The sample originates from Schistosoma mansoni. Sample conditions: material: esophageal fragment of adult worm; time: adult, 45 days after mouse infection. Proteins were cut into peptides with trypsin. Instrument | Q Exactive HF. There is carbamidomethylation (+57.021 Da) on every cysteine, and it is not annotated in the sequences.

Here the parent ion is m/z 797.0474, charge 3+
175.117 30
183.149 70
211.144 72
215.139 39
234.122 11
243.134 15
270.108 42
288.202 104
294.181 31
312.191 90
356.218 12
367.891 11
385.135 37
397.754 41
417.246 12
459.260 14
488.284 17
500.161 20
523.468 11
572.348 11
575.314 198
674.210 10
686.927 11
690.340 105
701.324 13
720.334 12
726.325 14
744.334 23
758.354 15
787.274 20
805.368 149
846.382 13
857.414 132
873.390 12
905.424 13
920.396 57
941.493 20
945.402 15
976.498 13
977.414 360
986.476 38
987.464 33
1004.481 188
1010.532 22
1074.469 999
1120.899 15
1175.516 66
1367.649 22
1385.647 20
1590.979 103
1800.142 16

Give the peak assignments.
175.12	y1
288.20	y2
417.25	y3
488.28	y4
575.31	y5
690.34	y6
805.37	y7
920.40	y8
977.41	y9
1074.47	y10
1175.52	y11
1385.65	y13
744.33	b7
857.41	b8
1004.48	b9
1367.65	y13-H2O
758.35	y14-NH3 2+
726.33	b7-H2O
986.48	b9-H2O
987.46	b9-NH3
183.15	int. PL-CO
211.14	int. PL
215.14	int. LT
243.13	int. LE
270.11	int. PGD
294.18	int. PLT-H2O
312.19	int. PLT
356.22	int. LEL
385.14	int. PGDD
459.26	int. FPLT
500.16	int. PGDDD

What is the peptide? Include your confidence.
VGQGCLELFPLTPGDDDSAELR 0.99

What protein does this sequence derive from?
Putative microtubule-associated protein (A0A3Q0KMF1), residues 400 to 421; the same sequence is also encoded elsewhere (other genes: 1).